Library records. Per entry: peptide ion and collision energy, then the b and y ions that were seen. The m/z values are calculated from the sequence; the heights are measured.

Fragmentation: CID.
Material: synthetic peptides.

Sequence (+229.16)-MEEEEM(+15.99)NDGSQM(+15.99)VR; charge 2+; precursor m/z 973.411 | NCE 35
619.30 [14] = b3
693.33 [100] = y6
748.34 [29] = b4
877.38 [29] = b5
1253.49 [100] = b8

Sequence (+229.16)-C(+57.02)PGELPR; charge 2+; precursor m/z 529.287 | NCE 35
385.26 [5] = y3
390.20 [3] = b1
487.25 [3] = b2
514.30 [100] = y4
571.32 [3] = y5
668.37 [5] = y6
673.32 [5] = b4
786.40 [3] = b5

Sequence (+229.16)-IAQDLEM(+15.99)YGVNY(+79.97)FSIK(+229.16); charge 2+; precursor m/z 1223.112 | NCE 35
343.25 [4] = b1
376.28 [29] = y1
414.29 [11] = b2
489.36 [12] = y2
542.35 [17] = b3
576.39 [22] = y3
657.38 [100] = b4
700.35 [1] = y9^2
723.46 [18] = y4
770.46 [26] = b5
773.86 [3] = y10^2
838.39 [2] = y11^2
894.93 [3] = y12^2
899.50 [77] = b6
952.44 [3] = y13^2
966.49 [17] = y5
1016.47 [7] = y14^2
1046.54 [30] = b7
1051.99 [7] = y15^2
1080.53 [44] = y6
1179.60 [27] = y7
1209.60 [21] = b8
1236.62 [48] = y8
1266.62 [12] = b9
1365.69 [23] = b10
1399.69 [33] = y9
1479.74 [10] = b11
1546.72 [27] = y10
1675.76 [6] = y11
1722.76 [8] = b12
1788.85 [34] = y12
1869.83 [9] = b13
1903.88 [7] = y13
1956.87 [2] = b14

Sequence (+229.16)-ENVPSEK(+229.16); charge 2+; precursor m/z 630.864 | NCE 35
345.21 [1] = y4^2
359.21 [13] = b1
376.28 [21] = y1
451.76 [1] = y6^2
473.26 [27] = b2
505.32 [5] = y2
572.32 [52] = b3
592.35 [8] = y3
669.38 [1] = b4
689.40 [100] = y4
756.41 [3] = b5
788.47 [12] = y5
885.45 [14] = b6
902.51 [17] = y6

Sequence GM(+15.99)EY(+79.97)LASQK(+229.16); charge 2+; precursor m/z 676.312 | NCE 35
205.06 [1] = b2
334.11 [4] = b3
376.28 [72] = y1
504.33 [40] = y2
574.28 [22] = y7^2
577.14 [29] = b4
591.37 [100] = y3
647.80 [12] = y8^2
662.40 [63] = y4
690.22 [18] = b5
761.26 [50] = b6
775.49 [43] = y5
848.29 [18] = b7
976.35 [31] = b8
1018.52 [12] = y6
1147.56 [5] = y7

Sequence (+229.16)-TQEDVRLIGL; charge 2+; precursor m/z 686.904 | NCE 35
331.22 [2] = b1
415.29 [3] = y4
459.28 [3] = b2
479.76 [9] = b6^2
521.80 [3] = y9^2
536.30 [5] = b7^2
571.39 [1] = y5
588.32 [7] = b3
592.85 [6] = b8^2
621.36 [8] = b9^2
670.46 [99] = y6
703.35 [100] = b4
785.49 [4] = y7
802.41 [2] = b5
1042.59 [3] = y9

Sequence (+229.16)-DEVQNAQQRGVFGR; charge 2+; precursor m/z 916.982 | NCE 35
345.20 [7] = b1
379.21 [2] = y3
474.24 [6] = b2
535.30 [7] = y5
573.31 [4] = b3
649.84 [1] = b9^2
680.37 [14] = y12^2
701.37 [4] = b4
727.88 [4] = b11^2
744.89 [100] = y13^2
801.42 [4] = b12^2
815.41 [5] = b5
819.46 [1] = y7
829.93 [6] = b13^2
1014.51 [3] = b7
1018.55 [1] = y9
1142.56 [2] = b8
1298.67 [6] = b9
1359.72 [1] = y12
1454.75 [1] = b11
1488.77 [1] = y13
1658.84 [2] = b13

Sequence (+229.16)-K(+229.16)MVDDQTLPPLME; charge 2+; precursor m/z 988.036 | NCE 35
489.24 [4] = y4
586.29 [83] = y5
587.43 [21] = b1
588.33 [4] = b6^2
638.85 [7] = b7^2
695.39 [23] = b8^2
699.37 [3] = y6
718.47 [1] = b2
743.92 [8] = b9^2
792.45 [2] = b10^2
800.42 [1] = y7
817.54 [1] = b3
848.99 [20] = b11^2
914.51 [15] = b12^2
928.48 [2] = y8
932.56 [10] = b4
1047.59 [15] = b5
1175.65 [3] = b6
1276.70 [8] = b7
1388.64 [6] = y12
1389.78 [100] = b8

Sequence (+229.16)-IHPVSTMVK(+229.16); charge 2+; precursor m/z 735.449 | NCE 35
343.25 [30] = b1
376.28 [15] = y1
475.34 [7] = y2
480.31 [44] = b2
495.80 [5] = y7^2
564.33 [11] = y8^2
577.37 [1] = b3
606.38 [6] = y3
676.43 [12] = b4
707.43 [7] = y4
763.47 [1] = b5
794.46 [16] = y5
864.51 [2] = b6
893.53 [12] = y6
990.59 [100] = y7
995.55 [3] = b7
1094.62 [9] = b8
1127.64 [28] = y8

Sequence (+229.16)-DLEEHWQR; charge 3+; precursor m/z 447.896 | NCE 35
175.12 [7] = y1
303.18 [24] = y2
313.66 [48] = y4^2
345.20 [22] = b1
378.18 [40] = y5^2
427.22 [68] = b5^2
458.28 [11] = b2
489.26 [100] = y3
499.25 [21] = y7^2
520.26 [13] = b6^2
584.29 [15] = b7^2
587.32 [78] = b3
626.32 [16] = y4
716.37 [44] = b4
755.36 [3] = y5
853.43 [5] = b5

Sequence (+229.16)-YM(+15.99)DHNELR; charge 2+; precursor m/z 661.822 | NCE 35
288.20 [38] = y2
393.23 [7] = b1
417.25 [3] = y3
453.70 [3] = b5^2
518.22 [11] = b6^2
531.29 [4] = y4
540.27 [4] = b2
574.77 [9] = b7^2
655.30 [35] = b3
668.35 [100] = y5
783.37 [4] = y6
792.35 [3] = b4
906.40 [2] = b5
930.41 [3] = y7
1035.44 [30] = b6
1148.52 [7] = b7

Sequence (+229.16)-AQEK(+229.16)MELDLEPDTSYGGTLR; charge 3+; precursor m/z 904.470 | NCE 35
301.21 [2] = b1
429.27 [2] = b2
458.29 [3] = b4^2
503.29 [2] = y5
523.81 [5] = b5^2
533.76 [1] = y10^2
558.31 [3] = b3
588.33 [23] = b6^2
644.87 [11] = b7^2
666.36 [4] = y6
702.38 [67] = b8^2
753.39 [3] = y7
758.93 [15] = b9^2
823.45 [100] = b10^2
854.44 [29] = y8
871.97 [1] = b11^2
929.49 [23] = b12^2
969.46 [3] = y9
980.01 [2] = b13^2
1023.53 [2] = b14^2
1066.52 [55] = y10
1077.55 [4] = y17^2
1105.06 [1] = b15^2
1133.57 [3] = b16^2
1162.08 [1] = b17^2
1175.65 [1] = b6
1195.56 [9] = y11
1206.10 [3] = y19^2
1212.60 [1] = b18^2
1269.15 [4] = b19^2
1288.73 [1] = b7
1308.64 [26] = y12
1403.76 [1] = b8
1423.67 [4] = y13
1516.84 [1] = b9
1536.75 [5] = y14
1645.89 [3] = b10